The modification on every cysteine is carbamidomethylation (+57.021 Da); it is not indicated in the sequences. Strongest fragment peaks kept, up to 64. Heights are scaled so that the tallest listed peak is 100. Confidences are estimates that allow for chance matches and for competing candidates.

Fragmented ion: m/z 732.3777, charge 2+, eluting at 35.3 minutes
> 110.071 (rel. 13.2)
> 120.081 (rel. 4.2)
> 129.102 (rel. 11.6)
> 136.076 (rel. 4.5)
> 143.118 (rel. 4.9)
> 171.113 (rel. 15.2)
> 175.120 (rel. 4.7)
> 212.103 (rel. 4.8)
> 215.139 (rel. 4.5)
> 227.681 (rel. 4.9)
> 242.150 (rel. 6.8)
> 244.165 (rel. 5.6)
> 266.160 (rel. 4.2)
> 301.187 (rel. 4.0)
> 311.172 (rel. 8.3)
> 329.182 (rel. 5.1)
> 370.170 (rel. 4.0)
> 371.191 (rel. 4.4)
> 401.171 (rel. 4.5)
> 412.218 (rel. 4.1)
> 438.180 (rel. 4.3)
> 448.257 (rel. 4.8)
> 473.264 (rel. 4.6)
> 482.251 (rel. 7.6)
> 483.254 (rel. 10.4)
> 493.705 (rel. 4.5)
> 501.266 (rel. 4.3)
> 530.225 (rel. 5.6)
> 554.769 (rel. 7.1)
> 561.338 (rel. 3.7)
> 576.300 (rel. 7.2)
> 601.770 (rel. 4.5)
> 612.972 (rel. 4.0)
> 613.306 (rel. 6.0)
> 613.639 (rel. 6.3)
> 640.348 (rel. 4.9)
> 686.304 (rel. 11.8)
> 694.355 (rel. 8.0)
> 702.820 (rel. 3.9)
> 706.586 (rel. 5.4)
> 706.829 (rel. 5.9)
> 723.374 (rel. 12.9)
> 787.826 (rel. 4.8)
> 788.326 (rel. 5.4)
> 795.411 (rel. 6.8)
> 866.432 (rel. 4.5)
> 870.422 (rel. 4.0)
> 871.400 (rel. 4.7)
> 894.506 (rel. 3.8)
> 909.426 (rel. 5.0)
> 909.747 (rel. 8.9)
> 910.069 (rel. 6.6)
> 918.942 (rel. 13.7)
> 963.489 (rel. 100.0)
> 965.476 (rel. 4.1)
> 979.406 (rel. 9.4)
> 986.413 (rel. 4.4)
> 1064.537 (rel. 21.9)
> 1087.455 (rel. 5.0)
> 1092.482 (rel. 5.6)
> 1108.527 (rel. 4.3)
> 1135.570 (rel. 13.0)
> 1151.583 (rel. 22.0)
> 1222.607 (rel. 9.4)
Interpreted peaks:
143.118 a2+
171.113 b2+
175.120 y1+
242.150 b3+
301.187 a4+
311.172 b4-H2O+
329.182 b4+
371.191 internal TPAT
482.251 y9++
483.254 b6-H2O+
501.266 b6+
694.355 y6+
723.374 precursor-H2O++
866.432 y8+
963.489 y9+
1064.537 y10+
1135.570 y11+
1222.607 y12+
Suggested sequence: GLASATPATSTSMIR, probability 0.99
Mods: none
Calculated mass: 1462.7450 Da
Mass error: -2.8 ppm
Matched intensity: 46%
Bond coverage: 8 of 14
Species: Homo sapiens
Measured neutral mass: 1462.741 Da
Order not shown by the fragments: G1-L2, A8-T9, S10-I14

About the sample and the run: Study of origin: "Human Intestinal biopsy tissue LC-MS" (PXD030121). The sample comes from Homo sapiens. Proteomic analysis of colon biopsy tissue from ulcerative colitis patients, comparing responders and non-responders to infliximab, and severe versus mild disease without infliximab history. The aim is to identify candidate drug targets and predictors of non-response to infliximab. Conditions of this sample: material: colon biopsy tissue; clinical group: severe ulcerative colitis; treatment: none (no infliximab history). The peptides result from digestion with trypsin. Note that the data were acquired on Orbitrap Exploris 480 with HCD fragmentation.